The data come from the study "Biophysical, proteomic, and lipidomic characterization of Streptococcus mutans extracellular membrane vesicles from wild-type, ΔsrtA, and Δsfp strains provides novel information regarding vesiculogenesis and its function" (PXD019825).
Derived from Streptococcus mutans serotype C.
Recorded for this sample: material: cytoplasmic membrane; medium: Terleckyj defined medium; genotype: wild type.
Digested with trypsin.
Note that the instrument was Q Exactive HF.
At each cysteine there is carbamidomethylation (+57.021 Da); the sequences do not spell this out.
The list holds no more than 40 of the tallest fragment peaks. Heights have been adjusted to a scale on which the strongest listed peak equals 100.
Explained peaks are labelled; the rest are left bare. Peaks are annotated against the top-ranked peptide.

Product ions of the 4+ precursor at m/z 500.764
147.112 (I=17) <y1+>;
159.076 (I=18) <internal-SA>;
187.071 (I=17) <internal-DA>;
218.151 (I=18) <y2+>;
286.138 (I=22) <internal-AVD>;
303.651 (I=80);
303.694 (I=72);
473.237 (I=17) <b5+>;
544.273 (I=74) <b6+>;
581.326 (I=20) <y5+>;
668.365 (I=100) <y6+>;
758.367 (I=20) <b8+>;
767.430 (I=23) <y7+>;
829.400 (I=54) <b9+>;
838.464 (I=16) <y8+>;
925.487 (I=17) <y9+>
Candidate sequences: {"KDSAAAVDAVFSAVSSYLAK": "99%"}
Calculated mass: 1999.0262 Da; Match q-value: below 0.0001; Order taken from the database: K1-A5, V7-D8, V10-F11, S16-L18